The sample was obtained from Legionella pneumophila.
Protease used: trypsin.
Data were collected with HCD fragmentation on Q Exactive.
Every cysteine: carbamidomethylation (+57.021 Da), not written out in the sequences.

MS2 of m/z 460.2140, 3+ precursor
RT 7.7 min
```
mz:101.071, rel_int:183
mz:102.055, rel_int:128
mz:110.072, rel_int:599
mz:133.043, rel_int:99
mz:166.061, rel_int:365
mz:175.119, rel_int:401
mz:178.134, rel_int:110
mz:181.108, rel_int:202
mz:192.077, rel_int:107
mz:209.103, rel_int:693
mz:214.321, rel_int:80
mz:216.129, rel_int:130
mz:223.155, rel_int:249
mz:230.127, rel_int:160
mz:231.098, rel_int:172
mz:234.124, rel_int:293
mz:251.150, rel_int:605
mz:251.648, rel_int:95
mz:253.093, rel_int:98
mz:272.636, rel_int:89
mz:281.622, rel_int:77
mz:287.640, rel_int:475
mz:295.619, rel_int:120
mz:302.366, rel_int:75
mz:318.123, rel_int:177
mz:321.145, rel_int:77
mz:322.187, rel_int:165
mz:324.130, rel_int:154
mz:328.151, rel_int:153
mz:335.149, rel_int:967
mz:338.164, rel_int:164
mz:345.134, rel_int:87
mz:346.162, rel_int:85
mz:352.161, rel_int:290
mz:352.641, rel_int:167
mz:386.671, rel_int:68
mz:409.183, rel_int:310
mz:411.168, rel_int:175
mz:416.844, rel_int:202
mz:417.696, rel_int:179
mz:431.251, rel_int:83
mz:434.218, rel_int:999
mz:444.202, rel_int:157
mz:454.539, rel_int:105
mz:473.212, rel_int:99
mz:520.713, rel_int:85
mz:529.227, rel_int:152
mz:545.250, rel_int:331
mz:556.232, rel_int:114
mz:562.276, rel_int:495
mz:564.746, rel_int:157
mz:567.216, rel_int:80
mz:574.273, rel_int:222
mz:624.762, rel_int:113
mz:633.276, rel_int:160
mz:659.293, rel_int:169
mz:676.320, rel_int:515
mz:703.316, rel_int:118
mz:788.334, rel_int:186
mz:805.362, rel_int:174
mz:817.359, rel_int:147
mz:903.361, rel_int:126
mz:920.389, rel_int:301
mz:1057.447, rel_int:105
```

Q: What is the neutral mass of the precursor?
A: M = (m/z − 1.00728) × 3 = 1377.620 Da.

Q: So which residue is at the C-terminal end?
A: Residue: arginine (R).

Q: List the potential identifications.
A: LHAHDENQVCR (prob. 0.99)

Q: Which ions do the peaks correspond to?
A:
immonium Q	101.071
immonium E	102.055
immonium H	110.072
immonium C(cam)	133.043
y1	175.119
internal-HA-CO	181.108
internal-HA	209.103
a2	223.155
b4^2	230.127
b2	251.150
internal-HD	253.093
b5^2	287.640
y2-NH3	318.123
b3	322.187
internal-AHD	324.130
y2	335.149
internal-HAH	346.162
b6^2	352.161
b7^2	409.183
y3	434.218
p-NH3^3	454.539
b8^2	473.212
y8-NH3^2	520.713
y8^2	529.227
y4-NH3	545.250
y9-NH3^2	556.232
y4	562.276
y9^2	564.746
b5	574.273
y10-NH3^2	624.762
y10^2	633.276
y5-NH3	659.293
y5	676.320
b6	703.316
y6-NH3	788.334
y6	805.362
b7	817.359
y7-NH3	903.361
y7	920.389
y8	1057.447

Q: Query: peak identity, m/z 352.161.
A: The peak at m/z 352.161 comes from b6^2, that is, the first 6 residues (LHAHDE), charge 2+.